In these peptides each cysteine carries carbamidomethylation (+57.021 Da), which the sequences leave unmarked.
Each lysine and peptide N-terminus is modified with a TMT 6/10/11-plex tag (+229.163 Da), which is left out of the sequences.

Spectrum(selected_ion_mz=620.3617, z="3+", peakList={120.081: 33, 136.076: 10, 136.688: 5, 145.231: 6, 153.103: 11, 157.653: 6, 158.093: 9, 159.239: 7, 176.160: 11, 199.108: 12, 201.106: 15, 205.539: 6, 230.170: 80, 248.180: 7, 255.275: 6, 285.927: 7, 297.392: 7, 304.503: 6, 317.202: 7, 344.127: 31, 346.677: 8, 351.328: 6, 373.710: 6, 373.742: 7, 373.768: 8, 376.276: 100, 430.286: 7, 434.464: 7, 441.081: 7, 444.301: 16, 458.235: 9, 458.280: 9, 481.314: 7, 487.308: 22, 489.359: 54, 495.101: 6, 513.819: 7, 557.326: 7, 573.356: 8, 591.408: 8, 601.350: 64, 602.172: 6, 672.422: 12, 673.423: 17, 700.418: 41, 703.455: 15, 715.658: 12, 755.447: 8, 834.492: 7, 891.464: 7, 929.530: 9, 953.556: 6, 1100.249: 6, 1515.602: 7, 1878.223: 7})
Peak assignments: [(230.17, "whole tag"), (317.20, "b1"), (344.13, "internal-DPM"), (376.28, "y1"), (430.29, "b2"), (487.31, "b3"), (489.36, "y2"), (573.36, "a4"), (601.35, "b4"), (672.42, "a5"), (700.42, "b5"), (703.46, "y4"), (834.49, "y5")]
Best candidate: SLGNVIDPMDVIK
Probability: 99%
PTMs: only the fixed ones; Error: -0.4 ppm; Matched intensity: 55%; Bonds covered: 9 of 12; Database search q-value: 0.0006; Precursor neutral mass: 1858.063 Da

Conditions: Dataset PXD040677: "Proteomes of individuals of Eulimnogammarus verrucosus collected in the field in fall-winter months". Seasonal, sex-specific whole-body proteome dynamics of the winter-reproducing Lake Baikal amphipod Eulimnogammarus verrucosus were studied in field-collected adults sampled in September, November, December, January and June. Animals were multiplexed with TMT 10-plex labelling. Recorded for this sample: organism: Eulimnogammarus verrucosus; material: whole body; setting: lake littoral, field collected. For digestion, trypsin was used. Note that the instrument was Q Exactive HF. The software merged each recognised isotope cluster into one peak at charge 1.